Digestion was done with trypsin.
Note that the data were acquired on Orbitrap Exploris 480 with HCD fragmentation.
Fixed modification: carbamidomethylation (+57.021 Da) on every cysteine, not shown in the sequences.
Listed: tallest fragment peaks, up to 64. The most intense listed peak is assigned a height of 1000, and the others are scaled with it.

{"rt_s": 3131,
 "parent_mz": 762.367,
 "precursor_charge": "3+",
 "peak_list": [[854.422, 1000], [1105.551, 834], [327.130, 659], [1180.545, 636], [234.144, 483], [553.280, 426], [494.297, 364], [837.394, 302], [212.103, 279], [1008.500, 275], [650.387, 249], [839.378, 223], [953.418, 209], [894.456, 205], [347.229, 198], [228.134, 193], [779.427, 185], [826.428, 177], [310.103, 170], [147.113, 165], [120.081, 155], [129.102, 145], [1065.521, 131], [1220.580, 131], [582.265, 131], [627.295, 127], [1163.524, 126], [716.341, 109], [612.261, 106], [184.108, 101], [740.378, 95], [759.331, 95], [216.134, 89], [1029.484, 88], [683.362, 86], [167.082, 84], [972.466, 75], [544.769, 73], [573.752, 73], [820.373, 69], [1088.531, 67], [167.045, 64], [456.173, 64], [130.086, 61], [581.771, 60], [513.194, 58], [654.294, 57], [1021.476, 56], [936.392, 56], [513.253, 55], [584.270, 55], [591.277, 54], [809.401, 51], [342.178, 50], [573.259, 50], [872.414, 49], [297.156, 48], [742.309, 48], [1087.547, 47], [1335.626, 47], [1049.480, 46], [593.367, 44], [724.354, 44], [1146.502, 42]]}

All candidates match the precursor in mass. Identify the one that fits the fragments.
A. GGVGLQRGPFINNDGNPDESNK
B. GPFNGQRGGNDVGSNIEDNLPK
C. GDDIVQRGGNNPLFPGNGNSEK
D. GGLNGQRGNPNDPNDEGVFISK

Choice D (GGLNGQRGNPNDPNDEGVFISK).

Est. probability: 99%
Interpreted peaks:
120.081 Imm-F
129.102 y1-18
130.086 y1-17
147.113 y1
184.108 NP-28 internal
212.103 NP internal
216.134 y2-18
228.134 b3
234.144 y2
327.130 PND internal
342.178 b4
347.229 y3
456.173 PNDE internal
494.297 y4
513.194 PNDEG internal
544.769 y10-17^2+
553.280 y10^2+
581.771 b12-18^2+
582.265 b12-17^2+
593.367 y5
612.261 PNDEGV internal
650.387 y6
683.362 b7
716.341 y13^2+
724.354 y20^3+
740.378 b8
779.427 y7
826.428 a9
837.394 b9-17
854.422 b9
894.456 y8
972.466 y18^2+
1008.500 y9
1029.484 y19^2+
1065.521 b11
1087.547 y10-18
1088.531 y10-17
1105.551 y10
1163.524 b12-17
1180.545 b12
1220.580 y11